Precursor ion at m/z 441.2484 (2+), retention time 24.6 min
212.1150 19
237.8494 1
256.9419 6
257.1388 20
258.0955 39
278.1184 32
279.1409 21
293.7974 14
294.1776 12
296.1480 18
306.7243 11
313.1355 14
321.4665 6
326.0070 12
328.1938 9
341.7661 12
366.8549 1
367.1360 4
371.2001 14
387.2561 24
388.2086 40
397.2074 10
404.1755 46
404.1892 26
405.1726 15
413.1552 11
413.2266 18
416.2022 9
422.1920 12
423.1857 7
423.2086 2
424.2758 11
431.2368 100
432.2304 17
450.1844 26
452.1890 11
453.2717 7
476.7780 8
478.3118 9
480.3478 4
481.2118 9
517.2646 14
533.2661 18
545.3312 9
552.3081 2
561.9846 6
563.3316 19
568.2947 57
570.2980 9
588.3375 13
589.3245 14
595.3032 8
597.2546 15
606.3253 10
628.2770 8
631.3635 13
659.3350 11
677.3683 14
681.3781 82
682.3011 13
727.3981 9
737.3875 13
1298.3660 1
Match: SLIHHFK (confidence 90%)
Modifications: none
Monoisotopic mass: 880.4919 Da
Share of listed intensity explained: 31%
Observed mass: 880.482 Da
Specificity: one end was not made by the enzyme
Stretches of unproven order: S1-L2, F6-K7
Labelled peaks:
mz,ion
431.2368,y3
681.3781,y5
568.2947,y4
388.2086,internal IHH
413.2266,y3-H2O
422.1920,internal HHF
294.1776,y2

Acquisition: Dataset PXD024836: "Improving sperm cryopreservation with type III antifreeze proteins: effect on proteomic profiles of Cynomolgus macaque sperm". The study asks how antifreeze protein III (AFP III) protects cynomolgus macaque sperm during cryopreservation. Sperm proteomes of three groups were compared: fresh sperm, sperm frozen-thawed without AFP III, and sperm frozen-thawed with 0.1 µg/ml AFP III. Sample conditions: organism: Macaca fascicularis; material: sperm. Protease for the digest: trypsin. Acquisition was done on timsTOF Pro.